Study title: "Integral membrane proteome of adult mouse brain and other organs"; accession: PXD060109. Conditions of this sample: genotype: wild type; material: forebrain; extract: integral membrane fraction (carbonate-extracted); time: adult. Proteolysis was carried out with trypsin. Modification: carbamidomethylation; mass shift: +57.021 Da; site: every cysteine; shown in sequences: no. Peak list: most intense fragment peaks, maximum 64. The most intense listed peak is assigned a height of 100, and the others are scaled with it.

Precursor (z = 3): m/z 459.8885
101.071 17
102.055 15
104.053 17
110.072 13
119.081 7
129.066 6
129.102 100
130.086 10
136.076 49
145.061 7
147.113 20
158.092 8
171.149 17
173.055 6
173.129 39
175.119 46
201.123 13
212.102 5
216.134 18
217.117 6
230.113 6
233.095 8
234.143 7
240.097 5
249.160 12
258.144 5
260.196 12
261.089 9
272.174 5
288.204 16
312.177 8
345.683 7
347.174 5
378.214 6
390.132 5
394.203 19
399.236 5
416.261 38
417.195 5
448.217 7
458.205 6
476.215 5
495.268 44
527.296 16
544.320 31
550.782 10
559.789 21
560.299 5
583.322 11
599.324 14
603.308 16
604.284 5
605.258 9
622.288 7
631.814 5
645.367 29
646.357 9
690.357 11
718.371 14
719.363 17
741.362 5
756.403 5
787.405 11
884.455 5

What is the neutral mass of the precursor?
Applying (m/z − 1.00728) × 3 yields 1376.644 Da.

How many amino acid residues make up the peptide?
It contains 13 residues.

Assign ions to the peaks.
immonium Q (101.071); immonium E (102.055); immonium Y (136.076); a_2 (145.061); y_1-17 (158.092); b_2 (173.055); y_1 (175.119); y_7(2+) (378.214); b_9-18(2+) (458.205); y_9(2+) (495.268); y_10-18(2+) (550.782); y_10(2+) (559.789); y_6 (599.324); y_11(2+) (603.308); y_12(2+) (631.814)

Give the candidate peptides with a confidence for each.
DGSEAYRPGAAQR
P(correct): 0.99

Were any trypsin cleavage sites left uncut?
Count: 0.